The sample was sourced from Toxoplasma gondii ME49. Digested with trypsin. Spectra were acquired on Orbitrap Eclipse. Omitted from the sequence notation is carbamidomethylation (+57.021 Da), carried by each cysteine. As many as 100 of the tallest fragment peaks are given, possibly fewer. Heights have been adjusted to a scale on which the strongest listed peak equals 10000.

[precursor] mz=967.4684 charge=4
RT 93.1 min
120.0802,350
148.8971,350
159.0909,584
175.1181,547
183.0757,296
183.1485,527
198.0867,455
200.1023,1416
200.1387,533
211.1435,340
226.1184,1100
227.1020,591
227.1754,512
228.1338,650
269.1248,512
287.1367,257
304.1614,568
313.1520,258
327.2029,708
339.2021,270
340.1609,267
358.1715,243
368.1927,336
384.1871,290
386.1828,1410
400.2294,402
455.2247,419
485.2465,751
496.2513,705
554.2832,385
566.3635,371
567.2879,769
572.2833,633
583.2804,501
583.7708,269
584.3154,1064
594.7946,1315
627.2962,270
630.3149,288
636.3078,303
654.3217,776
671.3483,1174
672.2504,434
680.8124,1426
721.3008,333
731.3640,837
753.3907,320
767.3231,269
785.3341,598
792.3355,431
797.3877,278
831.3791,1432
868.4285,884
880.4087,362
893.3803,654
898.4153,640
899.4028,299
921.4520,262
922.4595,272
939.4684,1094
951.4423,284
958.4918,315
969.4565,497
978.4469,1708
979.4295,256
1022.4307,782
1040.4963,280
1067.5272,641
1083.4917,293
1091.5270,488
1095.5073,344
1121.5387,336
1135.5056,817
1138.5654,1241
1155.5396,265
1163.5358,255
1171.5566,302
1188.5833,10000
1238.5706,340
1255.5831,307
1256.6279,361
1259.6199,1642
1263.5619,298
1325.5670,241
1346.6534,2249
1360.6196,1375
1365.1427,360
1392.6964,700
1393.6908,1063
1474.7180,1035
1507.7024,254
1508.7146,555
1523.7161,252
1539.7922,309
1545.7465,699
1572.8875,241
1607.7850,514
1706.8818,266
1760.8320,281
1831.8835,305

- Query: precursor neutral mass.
  In daltons, 3865.844, from (m/z − 1.00728) × 4.

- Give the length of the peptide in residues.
  The peptide is 38 residues long.

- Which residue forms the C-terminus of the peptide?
  The residue is arginine (R).

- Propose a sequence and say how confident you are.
  1. AQWVSPQAAQAPETGGDDLLAGSAAQSAPLFCSPSPQR - 0.99

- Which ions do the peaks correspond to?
  175.1181 (y1) | 400.2294 (y3) | 584.3154 (y5) | 671.3483 (y6) | 831.3791 (y7) | 978.4469 (y8) | 1091.5270 (y9) | 1188.5833 (y10) | 594.7946 (y10^2) | 1259.6199 (y11) | 630.3149 (y11^2) | 1346.6534 (y12) | 1474.7180 (y13) | 1545.7465 (y14) | 1760.8320 (y17) | 1831.8835 (y18) | 1365.1427 (y27^2) | 200.1023 (b2) | 386.1828 (b3) | 485.2465 (b4) | 572.2833 (b5) | 797.3877 (b7) | 868.4285 (b8) | 939.4684 (b9) | 1067.5272 (b10) | 1138.5654 (b11) | 567.2879 (y5-NH3) | 654.3217 (y6-NH3) | 1171.5566 (y10-NH3) | 183.0757 (b2-NH3) | 921.4520 (b9-H2O) | 1121.5387 (b11-NH3) | 183.1485 (int PL-CO) | 211.1435 (int PL) | 226.1184 (int PQ) | 227.1020 (int PE) | 227.1754 (int LL) | 269.1248 (int AQS-H2O) | 287.1367 (int AQS) | 313.1520 (int SPQ) | 358.1715 (int SAAQ) | 368.1927 (int PQAA) | 384.1871 (int SPQA) | 496.2513 (int PQAAQ) | 120.0802 (imm. F) | 159.0909 (imm. W) | 922.4595 (b9-H2O 13C)

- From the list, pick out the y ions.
  y1, y3, y5, y6, y7, y8, y9, y10, y11, y12, y13, y14, y17, y18 and y27.

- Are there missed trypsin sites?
  There are none.

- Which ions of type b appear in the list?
  b2, b3, b4, b5, b7, b8, b9, b10 and b11.

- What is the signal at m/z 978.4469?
  The ion at m/z 978.4469 is y8, corresponding to the last 8 residues (FCSPSPQR), charge 1+.